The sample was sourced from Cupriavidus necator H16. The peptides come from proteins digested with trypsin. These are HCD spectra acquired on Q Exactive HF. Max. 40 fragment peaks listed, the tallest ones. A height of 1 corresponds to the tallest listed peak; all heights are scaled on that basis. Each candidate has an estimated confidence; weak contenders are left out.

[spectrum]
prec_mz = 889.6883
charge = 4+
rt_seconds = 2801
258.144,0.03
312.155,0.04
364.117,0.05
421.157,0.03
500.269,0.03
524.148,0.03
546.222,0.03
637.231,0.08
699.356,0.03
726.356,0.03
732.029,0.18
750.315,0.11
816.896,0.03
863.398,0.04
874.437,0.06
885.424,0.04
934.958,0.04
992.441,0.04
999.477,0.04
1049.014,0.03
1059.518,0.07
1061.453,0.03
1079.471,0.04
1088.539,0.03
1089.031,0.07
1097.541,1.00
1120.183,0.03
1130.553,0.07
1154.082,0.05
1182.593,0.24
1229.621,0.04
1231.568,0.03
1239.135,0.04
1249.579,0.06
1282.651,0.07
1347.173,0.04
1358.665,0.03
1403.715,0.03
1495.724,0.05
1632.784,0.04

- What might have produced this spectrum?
  SEM(+15.99)C(+57.02)LILESLGIPVEVHHHEVAGQGQNEIGTR
ID confidence: 99%
Next best: none found

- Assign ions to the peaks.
  1097.54 = y20++; 1182.59 = y22++; 732.03 = y20+++; 750.32 = b6; 637.23 = b5; 1089.03 = y20-NH3++; 1282.65 = y24++; 1059.52 = y10; 1130.55 = y11; 874.44 = y8; 1249.58 = b11; 1495.72 = y14; 1154.08 = y21++; 364.12 = b3; 999.48 = y18++; 863.40 = b7; 885.42 = y16++; 934.96 = y17++; 1229.62 = y12; 1079.47 = b9; 1347.17 = y25++; 1239.14 = y23++; 1632.78 = y15; 992.44 = b8; 421.16 = internal M(+15.99)C(+57.02)L; 1088.54 = y20-H2O++; 258.14 = internal SLG; 699.36 = internal PVEVHH; 1358.67 = y13; 524.15 = b4; 1049.01 = y19++; 1403.72 = y26++; 816.90 = y15++; 1231.57 = b11-H2O

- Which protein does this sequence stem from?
  Glutamine synthetase (glnA1, Q0K990), residues 196 to 227.

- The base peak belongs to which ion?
  The m/z 1097.541 peak is y20++, meaning the last 20 residues (PVEVHHHEVAGQGQNEIGTR), charge 2+.

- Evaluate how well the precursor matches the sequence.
  m/z (calc) = 889.6884; error = -0.1 ppm.

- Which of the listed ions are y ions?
  y8, y10, y11, y12, y13, y14, y15, y16, y17, y18, y19, y20, y21, y22, y23, y24, y25 and y26.